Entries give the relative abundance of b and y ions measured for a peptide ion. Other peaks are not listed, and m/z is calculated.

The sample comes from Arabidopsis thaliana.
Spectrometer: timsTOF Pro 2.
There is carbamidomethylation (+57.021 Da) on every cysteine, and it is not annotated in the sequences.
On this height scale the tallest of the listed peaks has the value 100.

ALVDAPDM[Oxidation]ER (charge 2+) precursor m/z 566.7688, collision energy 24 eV
mz:399.224 int:47 label:b4
mz:470.261 int:25 label:b5
mz:566.224 int:38 label:y4
mz:567.314 int:100 label:b6
mz:663.277 int:52 label:y5
mz:734.314 int:53 label:y6
mz:849.341 int:41 label:y7
mz:948.409 int:10 label:y8

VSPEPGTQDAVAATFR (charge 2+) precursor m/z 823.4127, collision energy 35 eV
mz:413.203 int:92 label:b4
mz:565.309 int:75 label:y5
mz:668.325 int:95 label:b7
mz:735.415 int:100 label:y7
mz:850.442 int:78 label:y8
mz:1079.548 int:49 label:y10
mz:1136.569 int:67 label:y11
mz:1233.622 int:50 label:y12
mz:1362.665 int:64 label:y13

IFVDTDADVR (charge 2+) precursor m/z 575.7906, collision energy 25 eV
mz:274.187 int:23 label:y2
mz:360.228 int:51 label:b3
mz:475.255 int:50 label:b4
mz:575.278 int:58 label:y5
mz:576.303 int:100 label:b5
mz:676.326 int:56 label:y6
mz:791.353 int:56 label:y7
mz:890.421 int:57 label:y8
mz:1037.490 int:43 label:y9

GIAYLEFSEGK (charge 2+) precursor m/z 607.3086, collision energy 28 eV
mz:333.177 int:93 label:y3
mz:405.213 int:51 label:b4
mz:420.209 int:78 label:y4
mz:518.297 int:51 label:b5
mz:567.277 int:46 label:y5
mz:647.340 int:100 label:b6
mz:696.320 int:86 label:y6
mz:794.408 int:41 label:b7
mz:809.404 int:91 label:y7
mz:972.467 int:49 label:y8
mz:1043.504 int:36 label:y9

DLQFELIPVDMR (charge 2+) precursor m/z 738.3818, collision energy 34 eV
mz:306.159 int:46 label:y2
mz:357.177 int:79 label:b3
mz:504.245 int:50 label:b4
mz:617.308 int:100 label:y5
mz:633.288 int:84 label:b5
mz:730.392 int:43 label:y6
mz:746.372 int:72 label:b6
mz:843.476 int:58 label:y7
mz:859.456 int:40 label:b7
mz:972.518 int:28 label:y8
mz:1119.587 int:61 label:y9
mz:1247.645 int:61 label:y10

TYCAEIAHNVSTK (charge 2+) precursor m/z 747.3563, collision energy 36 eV
mz:265.118 int:86 label:b2
mz:425.149 int:100 label:b3
mz:434.261 int:71 label:y4
mz:625.229 int:14 label:b5
mz:685.363 int:83 label:y6
mz:738.313 int:54 label:b6
mz:756.400 int:75 label:y7
mz:869.484 int:37 label:y8
mz:946.409 int:6 label:b8
mz:998.527 int:46 label:y9
mz:1069.564 int:37 label:y10
mz:1229.594 int:58 label:y11

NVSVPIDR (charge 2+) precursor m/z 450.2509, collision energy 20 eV
mz:400.219 int:23 label:b4
mz:403.230 int:39 label:y3
mz:500.283 int:90 label:y4
mz:599.351 int:40 label:y5
mz:686.383 int:100 label:y6

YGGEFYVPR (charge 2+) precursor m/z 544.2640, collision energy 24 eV
mz:278.114 int:69 label:b3
mz:407.156 int:72 label:b4
mz:534.303 int:59 label:y4
mz:554.225 int:57 label:b5
mz:681.372 int:51 label:y5
mz:810.414 int:8 label:y6
mz:867.436 int:23 label:y7
mz:924.457 int:100 label:y8